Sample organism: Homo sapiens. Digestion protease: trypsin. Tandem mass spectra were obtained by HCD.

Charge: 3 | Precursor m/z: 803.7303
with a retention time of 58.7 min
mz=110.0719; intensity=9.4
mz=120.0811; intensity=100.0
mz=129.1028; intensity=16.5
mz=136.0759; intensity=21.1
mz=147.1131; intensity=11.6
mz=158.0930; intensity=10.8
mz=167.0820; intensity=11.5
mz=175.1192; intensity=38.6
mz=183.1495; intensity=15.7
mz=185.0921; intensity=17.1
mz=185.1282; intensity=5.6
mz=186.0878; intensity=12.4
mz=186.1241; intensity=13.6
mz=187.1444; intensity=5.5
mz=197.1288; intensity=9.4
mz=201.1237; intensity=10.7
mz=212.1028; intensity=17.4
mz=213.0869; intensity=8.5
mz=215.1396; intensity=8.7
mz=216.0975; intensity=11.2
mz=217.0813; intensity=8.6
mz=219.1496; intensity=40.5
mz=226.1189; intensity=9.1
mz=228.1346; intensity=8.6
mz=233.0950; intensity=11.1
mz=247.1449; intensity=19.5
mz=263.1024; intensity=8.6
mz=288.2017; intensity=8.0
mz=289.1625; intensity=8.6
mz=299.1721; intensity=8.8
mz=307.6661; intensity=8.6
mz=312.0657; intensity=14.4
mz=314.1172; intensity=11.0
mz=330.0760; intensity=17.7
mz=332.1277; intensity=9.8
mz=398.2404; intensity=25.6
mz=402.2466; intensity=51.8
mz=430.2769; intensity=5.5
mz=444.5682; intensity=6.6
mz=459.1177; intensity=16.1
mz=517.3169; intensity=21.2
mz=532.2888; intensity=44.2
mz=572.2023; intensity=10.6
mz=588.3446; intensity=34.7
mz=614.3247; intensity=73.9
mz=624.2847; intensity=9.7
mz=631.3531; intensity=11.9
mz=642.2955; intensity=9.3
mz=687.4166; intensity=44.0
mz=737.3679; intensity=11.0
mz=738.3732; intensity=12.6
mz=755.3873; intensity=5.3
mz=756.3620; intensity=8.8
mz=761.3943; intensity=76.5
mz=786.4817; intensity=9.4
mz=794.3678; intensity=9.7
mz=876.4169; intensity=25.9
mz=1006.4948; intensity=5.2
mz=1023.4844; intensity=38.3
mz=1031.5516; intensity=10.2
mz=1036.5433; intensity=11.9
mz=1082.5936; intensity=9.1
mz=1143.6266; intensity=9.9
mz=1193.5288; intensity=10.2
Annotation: y1+ +R = 175.1192, y2+ +N = 289.1625, y3+ +L = 402.2466, y5+ +PD = 614.3247, y5++ = 307.6661, y6+ +F = 761.3943, y7+ +D = 876.4169, y8+ +F = 1023.4844, b3+ +EMA = 332.1277, y1-NH3+ = 158.0930, b3-H2O+ = 314.1172, b6-H2O+ = 642.2955, b7-NH3+ = 756.3620, a2+ = 233.0950, internal PD-CO = 185.0921, internal AL = 185.1282, internal AN = 186.0878, internal TL-CO = 187.1444, internal TL-H2O = 197.1288, internal LS = 201.1237, internal PD = 213.0869, internal TL = 215.1396, internal NT = 216.0975, internal SE = 217.0813, internal VF-CO = 219.1496, internal LN = 228.1346, internal VF = 247.1449, internal FD = 263.1024, internal ALN = 299.1721, internal IANV = 398.2404, imm. F = 120.0811
Peptide: EMALNTLSEIANVFDFPDLNR (prob. 90%)
Molecular formula: C106H165N27O35S
Calculated mass: 2408.1682 Da
Error: +0.4 ppm
Explained intensity: 59%
From protein: Serine/threonine-protein kinase ATR (ATR, Q13535)
Protein's organism: Homo sapiens
Precursor neutral mass: 2408.169 Da
Stretches of unproven order: E1-A3, L4-V13, P17-D18